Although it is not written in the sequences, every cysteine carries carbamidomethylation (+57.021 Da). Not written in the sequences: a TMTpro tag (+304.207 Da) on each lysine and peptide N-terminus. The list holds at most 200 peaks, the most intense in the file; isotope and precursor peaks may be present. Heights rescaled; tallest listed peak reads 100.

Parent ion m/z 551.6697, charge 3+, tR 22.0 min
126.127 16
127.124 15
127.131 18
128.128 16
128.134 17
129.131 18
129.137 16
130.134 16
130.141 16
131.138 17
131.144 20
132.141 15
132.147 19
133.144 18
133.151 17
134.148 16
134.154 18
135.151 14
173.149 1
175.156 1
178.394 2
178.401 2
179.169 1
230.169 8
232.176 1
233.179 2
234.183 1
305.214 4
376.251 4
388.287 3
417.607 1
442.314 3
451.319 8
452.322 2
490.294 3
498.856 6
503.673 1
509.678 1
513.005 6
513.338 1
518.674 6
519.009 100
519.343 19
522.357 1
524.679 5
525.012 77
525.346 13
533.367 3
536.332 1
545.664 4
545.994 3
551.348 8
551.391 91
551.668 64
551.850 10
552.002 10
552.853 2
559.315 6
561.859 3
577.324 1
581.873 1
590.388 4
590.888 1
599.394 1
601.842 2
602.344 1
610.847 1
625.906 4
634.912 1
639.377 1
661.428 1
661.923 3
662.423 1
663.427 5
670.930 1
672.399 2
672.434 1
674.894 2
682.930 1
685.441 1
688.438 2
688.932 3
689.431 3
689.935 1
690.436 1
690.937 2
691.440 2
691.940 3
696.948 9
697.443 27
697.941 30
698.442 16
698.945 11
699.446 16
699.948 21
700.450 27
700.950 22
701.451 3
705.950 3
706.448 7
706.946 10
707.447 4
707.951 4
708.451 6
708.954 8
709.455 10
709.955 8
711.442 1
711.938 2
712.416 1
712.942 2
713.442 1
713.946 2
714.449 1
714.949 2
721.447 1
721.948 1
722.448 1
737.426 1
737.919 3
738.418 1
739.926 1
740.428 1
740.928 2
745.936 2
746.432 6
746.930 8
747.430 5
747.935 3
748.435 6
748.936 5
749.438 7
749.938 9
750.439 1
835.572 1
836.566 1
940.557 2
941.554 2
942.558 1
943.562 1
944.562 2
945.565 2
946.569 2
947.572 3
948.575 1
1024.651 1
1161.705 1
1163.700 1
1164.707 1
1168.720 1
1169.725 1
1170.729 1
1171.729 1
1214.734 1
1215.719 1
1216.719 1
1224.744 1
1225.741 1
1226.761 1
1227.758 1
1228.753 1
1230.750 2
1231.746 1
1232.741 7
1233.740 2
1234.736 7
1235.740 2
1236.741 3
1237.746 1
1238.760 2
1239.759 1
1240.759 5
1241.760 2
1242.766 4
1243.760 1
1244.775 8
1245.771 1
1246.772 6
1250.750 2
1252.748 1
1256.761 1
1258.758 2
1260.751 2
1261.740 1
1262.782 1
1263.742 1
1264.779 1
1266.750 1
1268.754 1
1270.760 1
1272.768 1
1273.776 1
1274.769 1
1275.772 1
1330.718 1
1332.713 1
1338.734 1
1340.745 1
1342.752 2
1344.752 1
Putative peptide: AGGS[Phospho]LKK
Confidence: 0.99
PTMs: phosphorylation on S4 | Calculated monoisotopic mass: 1651.9844 Da | Matched intensity: 44% | Backbone bonds with an ion: 5 of 6 | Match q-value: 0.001 | Neutral mass: 1651.987 Da | Order not shown by the fragments: none
Fragment matches:
  126.127 reporter ion
  127.124 reporter ion
  127.131 reporter ion
  128.128 reporter ion
  128.134 reporter ion
  129.131 reporter ion
  129.137 reporter ion
  130.134 reporter ion
  130.141 reporter ion
  131.138 reporter ion
  131.144 reporter ion
  132.141 reporter ion
  132.147 reporter ion
  133.144 reporter ion
  133.151 reporter ion
  134.148 reporter ion
  134.154 reporter ion
  135.151 reporter ion
  305.214 intact tag
  376.251 b1+
  442.314 y2++
  451.319 y1+
  452.322 y1+ isotope
  490.294 b3+
  498.856 y3++
  519.009 parent-H3PO4+++
  519.343 parent-H3PO4+++ isotope
  533.367 y4-H3PO4++
  545.664 parent-H2O+++
  545.994 parent-H2O+++ isotope
  551.668 parent+++
  552.002 parent+++ isotope
  559.315 b4-H3PO4+
  590.388 y6-H3PO4++
  590.888 y6-H3PO4++ isotope
  601.842 b6++
  602.344 b6++ isotope
  639.377 y6++
  672.399 b5-H3PO4+
  1163.700 y4+
  1164.707 y4+ isotope

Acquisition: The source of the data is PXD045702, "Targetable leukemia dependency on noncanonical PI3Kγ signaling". Organism of origin: Homo sapiens. The study examines the dependency of acute leukemia cells on noncanonical PI3Kγ signaling, including PAK1 as a substrate, and the effects of the PI3Kγ inhibitor eganelisib. These runs are two injections of one TMTpro-18plex multiplexed phosphopeptide-enriched sample, so the conditions are mixed within each run. Urea lysis, reduction/alkylation, LysC/trypsin digestion, TMTpro-18plex labelling, Fe-NTA phosphopeptide enrichment (mini-phos), StageTip desalting; nanoLC on Accucore C18 column, Orbitrap Fusion Lumos with FAIMSpro, high-resolution MS2. The sample: extract: phosphopeptide enrichment (Fe-NTA). Peptides were generated by digestion with trypsin. Measured on Orbitrap Fusion Lumos (HCD).